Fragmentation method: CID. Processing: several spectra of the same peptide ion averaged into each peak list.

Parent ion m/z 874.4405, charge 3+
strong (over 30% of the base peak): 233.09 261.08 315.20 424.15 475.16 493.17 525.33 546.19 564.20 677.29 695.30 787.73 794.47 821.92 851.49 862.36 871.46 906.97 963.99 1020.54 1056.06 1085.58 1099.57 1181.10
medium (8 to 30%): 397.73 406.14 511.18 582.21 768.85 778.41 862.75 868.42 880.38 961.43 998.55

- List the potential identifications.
  EMYSALNAVSGHYISFGPTAPIPAK
Conf.: almost certain, 99%

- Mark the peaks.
  y19++ at 963.99, y22++ at 1099.57, y20++ at 1020.54, y23++ at 1181.10, b5-H2O at 564.20, y9 at 851.49, y16++ at 821.92, y8 at 794.47, y21++ at 1056.06, y11 at 1085.58, y18++ at 906.97, b6-H2O at 677.29, y17++ at 871.46, y23+++ at 787.73, y3 at 315.20, b4-H2O at 493.17, b3 at 424.15, y5 at 525.33, b6 at 695.30, b2 at 261.08, b8-H2O at 862.36, a2 at 233.09, prec-H2O+++ at 868.42, b3-H2O at 406.14, y15++ at 778.41, b5 at 582.21, y10 at 998.55, y8++ at 397.73, b4 at 511.18, b9-H2O at 961.43, b14++ at 768.85, b8 at 880.38